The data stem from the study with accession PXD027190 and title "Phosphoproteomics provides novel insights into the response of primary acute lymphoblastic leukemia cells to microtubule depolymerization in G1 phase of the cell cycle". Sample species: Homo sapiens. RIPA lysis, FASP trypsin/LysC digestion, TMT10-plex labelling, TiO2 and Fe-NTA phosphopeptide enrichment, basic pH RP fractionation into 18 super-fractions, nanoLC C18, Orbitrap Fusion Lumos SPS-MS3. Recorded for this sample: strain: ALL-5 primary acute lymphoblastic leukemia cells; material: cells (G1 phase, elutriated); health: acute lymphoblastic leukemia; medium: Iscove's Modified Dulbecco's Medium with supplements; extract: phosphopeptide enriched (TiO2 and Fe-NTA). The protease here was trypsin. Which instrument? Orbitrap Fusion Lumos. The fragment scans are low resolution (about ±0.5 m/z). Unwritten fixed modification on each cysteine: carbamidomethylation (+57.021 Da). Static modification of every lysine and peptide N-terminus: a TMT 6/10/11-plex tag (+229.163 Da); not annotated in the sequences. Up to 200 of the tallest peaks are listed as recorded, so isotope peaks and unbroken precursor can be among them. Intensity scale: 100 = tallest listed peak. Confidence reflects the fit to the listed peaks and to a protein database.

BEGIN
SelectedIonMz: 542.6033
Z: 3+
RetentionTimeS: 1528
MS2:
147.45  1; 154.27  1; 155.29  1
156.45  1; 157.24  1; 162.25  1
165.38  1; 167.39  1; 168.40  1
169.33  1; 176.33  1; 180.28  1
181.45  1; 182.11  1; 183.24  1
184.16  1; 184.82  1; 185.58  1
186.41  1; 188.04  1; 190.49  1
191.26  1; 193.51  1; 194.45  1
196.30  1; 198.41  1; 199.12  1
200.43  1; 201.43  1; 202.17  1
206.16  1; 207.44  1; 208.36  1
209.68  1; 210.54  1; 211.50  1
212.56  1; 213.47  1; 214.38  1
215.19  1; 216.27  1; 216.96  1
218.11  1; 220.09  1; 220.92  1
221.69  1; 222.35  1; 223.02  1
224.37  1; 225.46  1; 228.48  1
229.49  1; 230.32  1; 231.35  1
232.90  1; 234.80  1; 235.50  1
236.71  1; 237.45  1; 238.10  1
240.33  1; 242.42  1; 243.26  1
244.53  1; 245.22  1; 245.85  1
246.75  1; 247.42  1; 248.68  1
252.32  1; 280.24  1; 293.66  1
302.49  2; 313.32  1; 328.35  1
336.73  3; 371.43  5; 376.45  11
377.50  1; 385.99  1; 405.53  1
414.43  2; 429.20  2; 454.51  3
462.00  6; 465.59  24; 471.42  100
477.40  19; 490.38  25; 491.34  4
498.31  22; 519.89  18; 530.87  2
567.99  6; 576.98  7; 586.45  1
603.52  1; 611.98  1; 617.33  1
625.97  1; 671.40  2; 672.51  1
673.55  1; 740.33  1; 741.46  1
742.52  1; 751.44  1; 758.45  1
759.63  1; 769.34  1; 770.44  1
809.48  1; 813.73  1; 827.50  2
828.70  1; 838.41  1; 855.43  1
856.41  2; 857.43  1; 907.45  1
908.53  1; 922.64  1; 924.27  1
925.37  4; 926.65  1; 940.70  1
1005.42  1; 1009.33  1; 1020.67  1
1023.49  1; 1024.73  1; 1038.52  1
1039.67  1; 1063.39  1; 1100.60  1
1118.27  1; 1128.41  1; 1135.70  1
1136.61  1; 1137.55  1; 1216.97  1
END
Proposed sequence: LTGS[+79.9663]TSS[+79.9663]LNK [low, 50%] or LT[+79.9663]GSTSS[+79.9663]LNK [very low, 30%] or LTGST[+79.9663]SS[+79.9663]LNK [very low, 5%]
The doubt is over which residue is modified.
Protein's organism: Homo sapiens
Peak identities (best match):
| m/z | ion |
|---|---|
| 376.45 | y1 or b5-H2O^2 |
| 490.38 | y2 |
| 491.34 | y2 iso1 |
| 519.89 | b8-H3PO4^2 |
| 576.98 | b9-H3PO4^2 |
| 925.37 | b7-H3PO4 |